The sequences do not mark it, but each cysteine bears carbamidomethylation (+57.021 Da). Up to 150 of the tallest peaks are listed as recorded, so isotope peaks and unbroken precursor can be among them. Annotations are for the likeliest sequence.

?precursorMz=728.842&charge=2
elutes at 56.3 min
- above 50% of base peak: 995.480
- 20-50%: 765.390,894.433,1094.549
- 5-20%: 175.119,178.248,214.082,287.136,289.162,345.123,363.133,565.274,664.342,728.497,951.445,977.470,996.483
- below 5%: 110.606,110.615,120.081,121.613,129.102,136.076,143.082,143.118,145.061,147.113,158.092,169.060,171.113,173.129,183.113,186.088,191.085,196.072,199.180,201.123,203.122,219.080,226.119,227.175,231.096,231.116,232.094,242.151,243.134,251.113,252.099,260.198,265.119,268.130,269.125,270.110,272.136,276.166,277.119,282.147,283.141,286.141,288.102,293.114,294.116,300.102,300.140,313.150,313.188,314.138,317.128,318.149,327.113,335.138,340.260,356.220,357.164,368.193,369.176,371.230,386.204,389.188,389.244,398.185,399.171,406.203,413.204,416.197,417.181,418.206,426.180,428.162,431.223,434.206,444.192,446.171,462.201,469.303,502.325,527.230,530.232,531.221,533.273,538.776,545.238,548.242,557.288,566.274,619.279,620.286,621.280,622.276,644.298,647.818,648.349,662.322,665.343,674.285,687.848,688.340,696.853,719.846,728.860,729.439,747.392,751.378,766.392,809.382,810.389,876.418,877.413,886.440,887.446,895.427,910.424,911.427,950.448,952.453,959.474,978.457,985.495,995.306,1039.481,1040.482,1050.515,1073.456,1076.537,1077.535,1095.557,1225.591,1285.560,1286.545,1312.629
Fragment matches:
  175.119 y1 +R
  289.162 y2 +N
  418.206 y3 +E
  565.274 y4 +F
  664.342 y5 +V
  765.390 y6 +T
  894.433 y7 +E
  995.480 y8 +T
  1094.549 y9 +V
  1225.591 y10 +M
  1312.629 y11 +S
  145.061 b2 +GS
  232.094 b3 +S
  363.133 b4 +M
  462.201 b5 +V
  1039.481 b10
  158.092 y1-NH3
  272.136 y2-NH3
  548.242 y4-NH3
  876.418 y7-H2O
  977.470 y8-H2O
  978.457 y8-NH3
  1076.537 y9-H2O
  538.776 y9-H2O++
  214.082 b3-H2O
  345.123 b4-H2O
  444.192 b5-H2O
  545.238 b6-H2O
  674.285 b7-H2O
  335.138 a4
  434.206 a5
  173.129 internal-VT-CO
  183.113 internal-VT-H2O
  191.085 internal-SM-CO
  201.123 internal-VT
  203.122 internal-MV-CO
  219.080 internal-SM
  231.096 internal-TE
  231.116 internal-MV
  277.119 internal-FE
  300.140 internal-SMV-H2O
  318.149 internal-SMV
  120.081 F immonium
  566.274 y4 isotope
  665.343 y5 isotope
  766.392 y6 isotope
  996.483 y8 isotope
  1040.482 b10 isotope
  1077.535 y9-H2O isotope
  1095.557 y9 isotope
Peptide: GSSMVTETVFENR
Probability: 0.99
Lower-ranked matches: -
Molecular formula: C60H97N17O23S
Explained intensity: 65%
Bonds covered: 11 of 12
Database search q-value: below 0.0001
Order taken from the database: G1-S2

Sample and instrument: The origin of the sample is Moorella thermoacetica ATCC 39073. Experimental condition: strain: ATCC 39073. The digest was prepared with trypsin. Which instrument and fragmentation? Orbitrap Fusion Lumos and HCD.